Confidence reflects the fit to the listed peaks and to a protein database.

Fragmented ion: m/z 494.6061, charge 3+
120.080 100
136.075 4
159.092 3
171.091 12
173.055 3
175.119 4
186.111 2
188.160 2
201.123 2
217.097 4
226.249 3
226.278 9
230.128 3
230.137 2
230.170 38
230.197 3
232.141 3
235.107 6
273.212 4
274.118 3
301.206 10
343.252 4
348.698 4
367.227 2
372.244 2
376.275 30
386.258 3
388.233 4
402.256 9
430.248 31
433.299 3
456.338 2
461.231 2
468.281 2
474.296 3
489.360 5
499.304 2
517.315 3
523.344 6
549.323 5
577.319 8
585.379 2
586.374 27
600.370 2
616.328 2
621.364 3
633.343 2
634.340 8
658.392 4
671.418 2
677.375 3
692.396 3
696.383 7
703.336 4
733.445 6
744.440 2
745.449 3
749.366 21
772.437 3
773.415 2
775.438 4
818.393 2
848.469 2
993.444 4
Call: (tmt)-AEFGDFD(-h2o)IK(tmt)
Est. probability: 0.90
Next best: none found
Mass error: -0.2 ppm
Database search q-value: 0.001
Neutral mass: 1480.796 Da
Peak identities:
120.080 100 imm F
136.075 4 n/a
159.092 3 n/a
171.091 12 n/a
173.055 3 GD internal
175.119 4 n/a
186.111 2 n/a
188.160 2 n/a
201.123 2 n/a
217.097 4 n/a
226.249 3 n/a
226.278 9 n/a
230.128 3 n/a
230.137 2 n/a
230.170 38 whole tag
230.197 3 n/a
232.141 3 n/a
235.107 6 n/a
273.212 4 a1
274.118 3 n/a
301.206 10 b1
343.252 4 n/a
348.698 4 n/a
367.227 2 y4^2
372.244 2 n/a
376.275 30 y1
386.258 3 n/a
388.233 4 n/a
402.256 9 a2
430.248 31 b2
433.299 3 n/a
456.338 2 n/a
461.231 2 n/a
468.281 2 n/a
474.296 3 n/a
489.360 5 y2
499.304 2 n/a
517.315 3 n/a
523.344 6 n/a
549.323 5 a3
577.319 8 b3
585.379 2 n/a
586.374 27 y3
600.370 2 n/a
616.328 2 b4-18
621.364 3 n/a
633.343 2 n/a
634.340 8 b4
658.392 4 n/a
671.418 2 n/a
677.375 3 n/a
692.396 3 n/a
696.383 7 n/a
703.336 4 n/a
733.445 6 y4
744.440 2 n/a
745.449 3 n/a
749.366 21 b5
772.437 3 n/a
773.415 2 n/a
775.438 4 n/a
818.393 2 n/a
848.469 2 y5
993.444 4 b7

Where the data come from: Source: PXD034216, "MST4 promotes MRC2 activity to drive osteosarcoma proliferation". The sample material stems from Homo sapiens. Conditions of this sample: strain: SaOS-2; material: osteosarcoma cells; tmt mix: MST4 overexpression and empty vector control, three replicates each. enzyme=trypsin. Spectra were acquired by HCD fragmentation; the instrument was Orbitrap Fusion.